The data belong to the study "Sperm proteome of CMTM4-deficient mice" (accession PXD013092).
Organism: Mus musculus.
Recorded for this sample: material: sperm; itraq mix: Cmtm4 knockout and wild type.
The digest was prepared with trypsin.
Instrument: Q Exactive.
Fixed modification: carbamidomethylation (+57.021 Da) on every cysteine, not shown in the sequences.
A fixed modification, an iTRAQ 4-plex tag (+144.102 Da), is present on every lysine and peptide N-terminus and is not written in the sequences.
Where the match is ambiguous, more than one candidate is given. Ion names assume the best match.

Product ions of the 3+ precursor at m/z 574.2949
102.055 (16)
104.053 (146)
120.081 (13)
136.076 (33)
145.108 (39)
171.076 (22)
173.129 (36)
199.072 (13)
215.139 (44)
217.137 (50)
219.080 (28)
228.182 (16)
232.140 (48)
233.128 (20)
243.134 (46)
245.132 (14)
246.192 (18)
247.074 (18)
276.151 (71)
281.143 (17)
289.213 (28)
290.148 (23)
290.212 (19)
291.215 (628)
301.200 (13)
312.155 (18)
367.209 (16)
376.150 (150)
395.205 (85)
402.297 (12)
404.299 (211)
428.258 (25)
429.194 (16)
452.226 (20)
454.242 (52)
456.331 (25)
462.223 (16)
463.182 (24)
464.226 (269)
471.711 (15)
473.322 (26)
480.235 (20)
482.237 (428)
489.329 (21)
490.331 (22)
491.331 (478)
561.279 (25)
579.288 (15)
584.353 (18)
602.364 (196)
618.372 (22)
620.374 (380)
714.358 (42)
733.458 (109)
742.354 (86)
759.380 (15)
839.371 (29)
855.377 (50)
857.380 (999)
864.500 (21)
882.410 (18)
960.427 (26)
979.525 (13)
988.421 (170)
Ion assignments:
| m/z | ion |
|---|---|
| 291.22 | y1 |
| 404.30 | y2 |
| 491.33 | y3 |
| 620.37 | y4 |
| 733.46 | y5 |
| 864.50 | y6 |
| 979.53 | y7 |
| 232.14 | b1 |
| 395.21 | b2 |
| 482.24 | b3 |
| 579.29 | b4 |
| 742.35 | b5 |
| 857.38 | b6 |
| 988.42 | b7 |
| 473.32 | y3-18 |
| 602.36 | y4-18 |
| 464.23 | b3-18 |
| 561.28 | b4-18 |
| 839.37 | b6-18 |
| 367.21 | a2 |
| 454.24 | a3 |
| 714.36 | a5 |
| 960.43 | a7 |
| 215.14 | internal LE-28 |
| 217.14 | internal ML-28 |
| 219.08 | internal DM-28 |
| 243.13 | internal LE |
| 245.13 | internal ML |
| 247.07 | internal DM |
| 376.15 | internal PYD |
| 463.18 | internal SPYD |
| 102.06 | immonium E |
| 104.05 | immonium M |
| 136.08 | immonium Y |
| 145.11 | tag ion |
Best hit: SYSPYDMLESIK
Confidence: 0.99
Modifications: only the fixed ones | Elemental formula: C72[13C]6H121N15[15N]2O24S | Monoisotopic mass: 1719.8633 Da | Explained intensity: 89% | Bond coverage: 11 of 11 | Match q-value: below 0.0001 | Source protein: Annexin A2 (Anxa2, P07356) | Position in protein: 234-245 | Measured neutral mass: 1719.863 Da